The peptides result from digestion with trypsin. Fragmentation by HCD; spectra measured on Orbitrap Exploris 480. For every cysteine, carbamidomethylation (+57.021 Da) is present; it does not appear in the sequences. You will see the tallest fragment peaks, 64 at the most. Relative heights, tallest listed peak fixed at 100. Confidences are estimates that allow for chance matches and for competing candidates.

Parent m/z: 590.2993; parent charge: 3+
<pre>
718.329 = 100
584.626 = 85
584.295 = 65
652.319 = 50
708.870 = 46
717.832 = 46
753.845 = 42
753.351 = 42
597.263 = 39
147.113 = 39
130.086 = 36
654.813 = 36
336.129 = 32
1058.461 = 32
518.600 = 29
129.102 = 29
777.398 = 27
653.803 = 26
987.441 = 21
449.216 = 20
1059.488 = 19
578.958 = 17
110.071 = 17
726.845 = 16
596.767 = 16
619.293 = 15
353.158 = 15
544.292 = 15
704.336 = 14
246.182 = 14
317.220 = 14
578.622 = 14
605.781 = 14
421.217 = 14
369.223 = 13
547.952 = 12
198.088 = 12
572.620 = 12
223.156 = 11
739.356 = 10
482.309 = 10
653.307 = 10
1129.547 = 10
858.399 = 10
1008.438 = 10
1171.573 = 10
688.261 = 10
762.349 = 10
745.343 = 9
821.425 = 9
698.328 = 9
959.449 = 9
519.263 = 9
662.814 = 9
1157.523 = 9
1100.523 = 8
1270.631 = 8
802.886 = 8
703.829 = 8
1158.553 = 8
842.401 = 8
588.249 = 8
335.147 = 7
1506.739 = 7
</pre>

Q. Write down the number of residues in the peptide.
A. Residues: 15.

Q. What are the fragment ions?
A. imm(H) (110.071), y1-H2O (129.102), y1-NH3 (130.086), y1 (147.113), b2-H2O (198.088), y2 (246.182), y3 (317.220), b3-H2O (335.147), b3-NH3 (336.129), b3 (353.158), b4-NH3 (449.216), y13+++ (518.600), y9++ (544.292), precursor-H2O+++ (584.295), precursor-NH3+++ (584.626), b10-H2O++ (596.767), b10-NH3++ (597.263), b10++ (605.781), y11++ (652.319), b11-H2O++ (653.307), b11-NH3++ (653.803), y12++ (708.870), b12-H2O++ (717.832), b12-NH3++ (718.329), b12++ (726.845), b13-H2O++ (753.351), b13-NH3++ (753.845), b13++ (762.349), y13++ (777.398), b14-H2O++ (802.886)

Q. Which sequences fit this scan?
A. QSHISENREEIEAVK (prob. 0.99)